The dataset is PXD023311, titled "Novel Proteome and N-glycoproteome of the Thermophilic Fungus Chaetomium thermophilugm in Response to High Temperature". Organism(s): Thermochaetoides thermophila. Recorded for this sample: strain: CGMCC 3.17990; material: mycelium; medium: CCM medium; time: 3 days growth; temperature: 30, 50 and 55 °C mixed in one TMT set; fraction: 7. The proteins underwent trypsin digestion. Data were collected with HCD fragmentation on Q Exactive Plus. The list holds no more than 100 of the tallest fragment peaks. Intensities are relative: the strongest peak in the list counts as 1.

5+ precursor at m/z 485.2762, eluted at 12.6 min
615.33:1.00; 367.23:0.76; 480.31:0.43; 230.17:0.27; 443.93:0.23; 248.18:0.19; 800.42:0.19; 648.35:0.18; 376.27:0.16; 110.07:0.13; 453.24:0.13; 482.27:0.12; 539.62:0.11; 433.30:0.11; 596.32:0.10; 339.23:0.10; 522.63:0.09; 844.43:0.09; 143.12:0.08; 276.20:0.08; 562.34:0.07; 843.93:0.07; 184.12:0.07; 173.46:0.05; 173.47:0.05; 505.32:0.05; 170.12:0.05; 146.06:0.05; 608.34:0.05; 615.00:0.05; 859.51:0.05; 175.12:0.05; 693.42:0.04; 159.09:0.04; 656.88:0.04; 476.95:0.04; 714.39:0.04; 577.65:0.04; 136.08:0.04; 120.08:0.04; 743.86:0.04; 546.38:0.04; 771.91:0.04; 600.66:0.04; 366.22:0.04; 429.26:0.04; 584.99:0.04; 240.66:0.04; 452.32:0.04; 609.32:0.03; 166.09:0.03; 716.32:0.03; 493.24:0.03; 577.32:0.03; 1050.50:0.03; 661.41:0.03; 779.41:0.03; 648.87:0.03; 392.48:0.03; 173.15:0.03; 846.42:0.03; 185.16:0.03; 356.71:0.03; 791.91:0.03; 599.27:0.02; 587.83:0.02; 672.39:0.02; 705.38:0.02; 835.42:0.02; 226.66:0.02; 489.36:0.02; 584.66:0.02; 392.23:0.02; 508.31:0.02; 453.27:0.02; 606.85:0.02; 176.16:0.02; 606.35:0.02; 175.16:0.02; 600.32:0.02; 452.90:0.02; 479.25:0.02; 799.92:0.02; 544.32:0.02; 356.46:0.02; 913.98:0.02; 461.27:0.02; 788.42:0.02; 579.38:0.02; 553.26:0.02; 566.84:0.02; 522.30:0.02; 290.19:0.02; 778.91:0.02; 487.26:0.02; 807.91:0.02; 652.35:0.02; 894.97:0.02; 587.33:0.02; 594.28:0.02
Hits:
  [+229.1629]-HLVGGIGDDTGRRPTVEGK[+229.1629] [99%]
Mods: a TMT 6/10/11-plex tag on the N-terminus and a TMT 6/10/11-plex tag on K19 | Molecular formula: C98[13C]8H178N30[15N]2O32 | Calculated mass: 2421.3494 Da | Share of listed intensity explained: 65% | Bond coverage: 14 of 18 | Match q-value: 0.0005 | Taxon: Chaetomium thermophilum | Precursor neutral mass: 2421.345 Da | Stretches of unproven order: G7-D8, T10-R12, P14-T15
Assigned peaks: 110.07 (immonium H) | 184.12 (b1 2+) | 230.17 (whole tag) | 240.66 (b2 2+) | 290.19 (b3 2+) | 339.23 (a1) | 367.23 (b1) | 376.27 (y1) | 433.30 (y2) | 443.93 (y10 3+) | 452.32 (a2) | 480.31 (b2) | 482.27 (y11 3+) | 508.31 (y7 2+) | 539.62 (y13 3+) | 544.32 (y3-H2O) | 562.34 (y3) | 577.32 (y14 3+) | 577.65 (y14 3+ isotope) | 579.38 (b3) | 596.32 (y15 3+) | 606.35 (y9-NH3 2+) | 606.85 (y9-NH3 2+ isotope) | 615.33 (y16 3+) | 648.35 (y17 3+) | 656.88 (y10-NH3 2+) | 661.41 (y4) | 693.42 (b5) | 714.39 (y11-NH3 2+) | 771.91 (y12-NH3 2+) | 799.92 (y13-H2O 2+) | 800.42 (y13-NH3 2+) | 859.51 (y6) | 913.98 (y16-NH3 2+)